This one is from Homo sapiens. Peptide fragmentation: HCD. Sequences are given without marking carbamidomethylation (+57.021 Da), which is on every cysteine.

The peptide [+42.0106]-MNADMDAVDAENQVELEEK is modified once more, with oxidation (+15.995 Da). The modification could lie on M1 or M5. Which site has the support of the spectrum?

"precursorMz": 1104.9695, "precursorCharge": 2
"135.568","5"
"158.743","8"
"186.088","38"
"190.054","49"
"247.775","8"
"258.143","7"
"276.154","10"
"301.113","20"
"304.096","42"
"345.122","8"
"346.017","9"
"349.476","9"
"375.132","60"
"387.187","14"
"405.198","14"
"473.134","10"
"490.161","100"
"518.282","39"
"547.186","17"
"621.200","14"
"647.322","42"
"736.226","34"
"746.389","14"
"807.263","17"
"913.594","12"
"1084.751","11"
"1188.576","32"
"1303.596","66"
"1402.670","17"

Ion(s) b1 at 190.054, b3 at 375.132 and b4 at 490.161: match for M1, no match for M5. Site: M1. Peptide: [+42.0106]-M[+15.9949]NADMDAVDAENQVELEEK.

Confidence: very strong, 99%
Annotation:
186.088  NA internal
190.054  b1
258.143  y2-H2O
276.154  y2
301.113  NAD internal
304.096  b2
375.132  b3
387.187  y3-H2O
405.198  y3
473.134  b4-NH3
490.161  b4
518.282  y4
621.200  b5
647.322  y5
736.226  b6
746.389  y6
807.263  b7
1188.576  y10
1303.596  y11
1402.670  y12